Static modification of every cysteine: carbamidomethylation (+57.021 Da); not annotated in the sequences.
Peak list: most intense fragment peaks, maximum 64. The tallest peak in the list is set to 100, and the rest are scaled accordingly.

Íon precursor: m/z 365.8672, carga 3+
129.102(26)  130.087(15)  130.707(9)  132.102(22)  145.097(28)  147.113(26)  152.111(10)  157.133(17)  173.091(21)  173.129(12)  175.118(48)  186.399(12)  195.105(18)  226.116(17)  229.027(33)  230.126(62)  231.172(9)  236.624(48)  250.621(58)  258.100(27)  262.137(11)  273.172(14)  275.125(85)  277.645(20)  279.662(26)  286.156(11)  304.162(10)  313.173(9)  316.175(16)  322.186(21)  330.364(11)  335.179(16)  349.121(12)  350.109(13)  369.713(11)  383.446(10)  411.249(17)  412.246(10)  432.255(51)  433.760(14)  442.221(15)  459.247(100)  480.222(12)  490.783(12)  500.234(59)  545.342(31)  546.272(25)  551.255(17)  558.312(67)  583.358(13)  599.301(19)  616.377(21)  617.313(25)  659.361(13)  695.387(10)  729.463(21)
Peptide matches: {"DNHLAIERK": "near certain"}
Mods: none | Precursor mass error: -3.2 ppm | Source protein: Band 4.1-like protein 1 (EPB41L1, Q9H4G0) | Precursor neutral mass: 1094.580 Da | Residues the ladder does not order: none
Ion assignments: {"y1 +K": 147.11, "y2^2 +R": 152.11, "y3 +E": 432.26, "y4 +I": 545.34, "y4^2": 273.17, "y5 +A": 616.38, "y6 +L": 729.46, "y7^2 +H": 433.76, "y8^2 +N": 490.78, "b4": 480.22, "b5 +A": 551.26, "y1-H2O": 129.10, "y1-NH3": 130.09, "b3-H2O": 349.12, "b3-NH3": 350.11}

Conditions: The material is from Homo sapiens. The sample: material: frontal cortex; clinical group: Alzheimer's disease. Enzyme used for proteolysis: trypsin. Which instrument and fragmentation? Orbitrap Eclipse and HCD.